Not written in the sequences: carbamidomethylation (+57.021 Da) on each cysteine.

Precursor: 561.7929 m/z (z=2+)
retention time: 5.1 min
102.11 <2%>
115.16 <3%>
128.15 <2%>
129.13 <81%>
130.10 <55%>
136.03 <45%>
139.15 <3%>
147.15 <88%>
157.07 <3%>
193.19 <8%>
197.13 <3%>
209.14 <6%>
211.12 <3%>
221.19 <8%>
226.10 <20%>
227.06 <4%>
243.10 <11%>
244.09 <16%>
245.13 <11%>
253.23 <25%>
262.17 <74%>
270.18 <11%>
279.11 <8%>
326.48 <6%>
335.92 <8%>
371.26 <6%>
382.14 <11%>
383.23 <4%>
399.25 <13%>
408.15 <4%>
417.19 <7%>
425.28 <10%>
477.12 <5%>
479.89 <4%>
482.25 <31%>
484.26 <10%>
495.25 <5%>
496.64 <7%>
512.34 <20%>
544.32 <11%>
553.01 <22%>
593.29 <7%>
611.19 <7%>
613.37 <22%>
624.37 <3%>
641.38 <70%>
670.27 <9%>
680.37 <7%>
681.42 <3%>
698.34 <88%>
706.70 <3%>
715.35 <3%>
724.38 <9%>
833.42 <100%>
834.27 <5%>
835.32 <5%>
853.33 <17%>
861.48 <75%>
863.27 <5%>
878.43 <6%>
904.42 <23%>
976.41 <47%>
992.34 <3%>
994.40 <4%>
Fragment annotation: 129.13 y1-H2O, 136.03 Y immonium, 147.15 y1, 244.09 y2-H2O, 253.23 b2-NH3, 262.17 y2, 270.18 b2, 371.26 a3, 382.14 b3-NH3, 383.23 b3-NH3 iso1, 399.25 b3, 408.15 y3-NH3, 425.28 y3, 482.25 y4, 495.25 b4-NH3, 512.34 b4, 553.01 parent-H2O++, 593.29 y5-H2O, 611.19 y5, 613.37 a5, 624.37 b5-NH3, 641.38 b5, 680.37 b6-H2O, 698.34 b6, 724.38 y6, 835.32 y7-H2O, 853.33 y7, 861.48 b7, 976.41 b8
Shortlist:
- LRELEGYDK, 0.99
Mods: none
Elemental formula: C49H79N13O17
Monoisotopic mass: 1121.5717 Da
Precursor mass error: -0.4 ppm
Measured neutral mass: 1121.571 Da

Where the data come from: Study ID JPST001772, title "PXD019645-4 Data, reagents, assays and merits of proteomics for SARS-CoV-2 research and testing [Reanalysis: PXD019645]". Digest: trypsin. Analysis was carried out on Orbitrap Fusion Lumos. Fragment tolerance: 0.5 m/z.